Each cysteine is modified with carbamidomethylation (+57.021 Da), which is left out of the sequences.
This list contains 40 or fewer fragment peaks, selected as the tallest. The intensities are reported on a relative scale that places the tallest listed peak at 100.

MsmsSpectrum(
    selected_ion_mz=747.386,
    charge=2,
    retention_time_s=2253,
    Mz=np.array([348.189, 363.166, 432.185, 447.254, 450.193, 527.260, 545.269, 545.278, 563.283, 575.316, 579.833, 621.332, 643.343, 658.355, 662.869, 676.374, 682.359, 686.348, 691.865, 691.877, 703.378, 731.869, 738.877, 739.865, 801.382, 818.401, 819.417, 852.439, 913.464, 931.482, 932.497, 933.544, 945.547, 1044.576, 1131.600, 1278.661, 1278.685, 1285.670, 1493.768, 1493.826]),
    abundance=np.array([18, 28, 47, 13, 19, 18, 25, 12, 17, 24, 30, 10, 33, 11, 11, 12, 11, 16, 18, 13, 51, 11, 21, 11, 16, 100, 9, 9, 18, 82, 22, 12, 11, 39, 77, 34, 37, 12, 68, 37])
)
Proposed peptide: SQFSILDQQVNSK
Conf.: 99%
Calculated monoisotopic mass: 1492.7522 Da
Neutral mass: 1492.757 Da
Order not fixed by the main ion series: S1-Q2, N11-K13
Peak identities:
mz,ion
348.189,y3
363.166,b3
432.185,b4-H2O
447.254,y4
450.193,b4
545.269,b5-H2O
563.283,b5
575.316,y5
658.355,b6-H2O
676.374,b6
686.348,y6-NH3
703.378,y6
738.877,parent-NH3++
801.382,y7-NH3
818.401,y7
913.464,y8-H2O
931.482,y8
1044.576,y9
1131.600,y10
1278.661,y11
1493.768,parent

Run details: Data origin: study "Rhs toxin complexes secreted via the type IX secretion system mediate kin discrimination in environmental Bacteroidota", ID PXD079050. Sample: Chryseobacterium nematophagum. Experimental condition: material: culture supernatant (secreted proteins); genotype: wild type; time: overnight culture; extract: TCA precipitation. Peptides were produced with trypsin as the protease. The peptides were measured on timsTOF HT.